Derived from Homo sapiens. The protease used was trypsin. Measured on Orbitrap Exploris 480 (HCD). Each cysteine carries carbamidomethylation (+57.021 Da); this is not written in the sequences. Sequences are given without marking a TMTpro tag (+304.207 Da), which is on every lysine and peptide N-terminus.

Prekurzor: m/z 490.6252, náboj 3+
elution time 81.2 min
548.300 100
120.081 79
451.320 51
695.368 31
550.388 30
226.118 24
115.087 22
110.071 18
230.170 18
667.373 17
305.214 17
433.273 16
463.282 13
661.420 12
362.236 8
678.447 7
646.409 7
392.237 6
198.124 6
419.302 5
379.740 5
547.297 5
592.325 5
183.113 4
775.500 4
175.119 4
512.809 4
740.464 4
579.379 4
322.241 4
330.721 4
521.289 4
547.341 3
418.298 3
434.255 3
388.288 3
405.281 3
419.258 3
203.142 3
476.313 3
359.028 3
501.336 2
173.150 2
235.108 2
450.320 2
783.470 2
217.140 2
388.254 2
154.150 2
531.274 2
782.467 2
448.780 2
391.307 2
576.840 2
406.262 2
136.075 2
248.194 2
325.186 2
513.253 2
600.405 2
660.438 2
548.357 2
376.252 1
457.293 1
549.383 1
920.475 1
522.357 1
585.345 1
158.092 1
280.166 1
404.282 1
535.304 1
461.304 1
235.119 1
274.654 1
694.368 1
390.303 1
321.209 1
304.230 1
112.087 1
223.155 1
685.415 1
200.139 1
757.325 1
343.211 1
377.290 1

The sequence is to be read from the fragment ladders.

Charge 3+ and m/z 490.6252 put the neutral mass of the precursor at 1468.854 Da.

y-ion series, C-terminus onward, starting at 19.018 (water plus a proton):
y1 451.320: +432.302 = K(+304.21)
y2 550.388: +99.068 = V
y3 678.447: +128.059 = Q
y4 775.500: +97.053 = P
Mass difference, last y ion to MH+: 694.36 = a gap, not read here

Series: b; read from: N-terminus; start: a proton (1.007):
b1 433.273: +432.266 = Q with the terminal +304.21
b2 548.300: +115.027 = D
b3 695.368: +147.068 = F
b5 920.475: +225.107 = a gap that fits P + Q (order open)
From: last b ion; to: whole peptide (MH+ - H2O); difference: 531.38 = a gap that fits K(+304.21) + V (order open)

The peptide that matches is QDFPQVK, with a calculated mass of 1468.854 Da.

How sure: very strong
Peak annotations: {"120.081": "imm. F", "198.124": "int. PQ-CO", "226.118": "int. PQ", "305.214": "cleaved tag", "325.186": "int. PQV", "379.740": "y4-NH3²⁺", "388.254": "y4²⁺", "405.281": "a1", "433.273": "b1", "451.320": "y1", "531.274": "b2-NH3", "548.300": "b2", "550.388": "y2", "660.438": "y3-H2O", "661.420": "y3-NH3", "667.373": "a3", "678.447": "y3", "695.368": "b3", "775.500": "y4", "920.475": "b5"}